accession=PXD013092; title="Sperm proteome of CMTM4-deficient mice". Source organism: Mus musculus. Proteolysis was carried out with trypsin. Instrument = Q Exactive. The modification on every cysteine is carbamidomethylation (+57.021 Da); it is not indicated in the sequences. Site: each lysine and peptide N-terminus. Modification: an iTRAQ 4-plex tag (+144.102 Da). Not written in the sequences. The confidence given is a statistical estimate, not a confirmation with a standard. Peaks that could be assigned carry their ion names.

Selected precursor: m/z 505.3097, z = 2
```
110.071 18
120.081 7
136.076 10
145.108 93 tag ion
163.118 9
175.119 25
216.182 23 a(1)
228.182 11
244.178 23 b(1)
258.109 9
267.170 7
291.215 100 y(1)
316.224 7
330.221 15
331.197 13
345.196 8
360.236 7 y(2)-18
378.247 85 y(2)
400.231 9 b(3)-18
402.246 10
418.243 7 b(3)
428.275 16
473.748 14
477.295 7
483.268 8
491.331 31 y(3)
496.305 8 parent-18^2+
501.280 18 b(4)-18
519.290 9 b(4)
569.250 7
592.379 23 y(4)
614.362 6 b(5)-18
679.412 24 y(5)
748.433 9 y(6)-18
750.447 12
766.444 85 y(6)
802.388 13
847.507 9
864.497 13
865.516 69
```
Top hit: VSSTLSK
Posterior probability: 99%
Competing matches: none
Mods: only the fixed ones
Precursor mass error: -1.0 ppm
Bonds covered: 6 of 6
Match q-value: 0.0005